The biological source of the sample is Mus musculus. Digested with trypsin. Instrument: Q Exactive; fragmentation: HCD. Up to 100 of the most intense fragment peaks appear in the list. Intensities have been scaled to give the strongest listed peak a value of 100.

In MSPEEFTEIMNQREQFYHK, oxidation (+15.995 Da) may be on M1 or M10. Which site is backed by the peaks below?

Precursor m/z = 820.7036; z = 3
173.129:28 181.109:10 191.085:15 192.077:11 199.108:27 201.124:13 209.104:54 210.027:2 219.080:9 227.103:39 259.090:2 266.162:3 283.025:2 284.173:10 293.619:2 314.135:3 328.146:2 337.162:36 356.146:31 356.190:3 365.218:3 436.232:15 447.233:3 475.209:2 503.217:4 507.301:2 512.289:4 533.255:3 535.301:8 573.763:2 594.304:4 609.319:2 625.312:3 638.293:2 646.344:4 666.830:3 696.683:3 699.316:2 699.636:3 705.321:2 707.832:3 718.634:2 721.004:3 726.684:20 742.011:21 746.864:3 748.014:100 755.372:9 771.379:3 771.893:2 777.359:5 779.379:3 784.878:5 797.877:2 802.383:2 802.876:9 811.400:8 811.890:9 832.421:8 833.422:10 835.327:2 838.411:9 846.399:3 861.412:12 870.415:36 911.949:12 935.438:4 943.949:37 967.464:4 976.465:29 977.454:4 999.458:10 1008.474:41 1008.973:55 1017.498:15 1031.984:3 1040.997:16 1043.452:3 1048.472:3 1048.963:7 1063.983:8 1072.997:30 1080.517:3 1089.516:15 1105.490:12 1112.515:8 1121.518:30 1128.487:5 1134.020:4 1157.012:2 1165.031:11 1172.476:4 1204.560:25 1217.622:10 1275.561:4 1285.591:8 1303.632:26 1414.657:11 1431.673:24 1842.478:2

Take y_13++ at 870.415, y_14++ at 943.949 and y_15++ at 1008.474: this evidence fits M10 and not M1. Result: site M10, MSPEEFTEIM[+15.9949]NQREQFYHK.

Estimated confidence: 0.99
Fragment ions:
- 748.014: y_17+++
- 1008.973: y_15++ M+1
- 1008.474: y_15++
- 943.949: y_14++
- 870.415: y_13++
- 356.146: internal PEE
- 1072.997: y_16++
- 1121.518: y_17++
- 976.465: y_15-CH4SO++
- 1040.997: y_16-CH4SO++
- 1089.516: y_17-CH4SO++
- 191.085: a_2
- 911.949: y_14-CH4SO++
- 861.412: y_13-H2O++
- 1165.031: y_18++
- 284.173: y_2
- 999.458: y_15-H2O++
- 219.080: b_2
- 755.372: y_11++
- 838.411: y_13-CH4SO++
- 1112.515: y_17-H2O++
- 1063.983: y_16-H2O++
- 935.438: y_14-NH3++
- 503.217: internal PEEF
- 594.304: y_4
- 625.312: y_9++
- 746.864: y_11-NH3++
- 447.233: y_3
- 266.162: y_2-H2O
- 314.135: internal SPE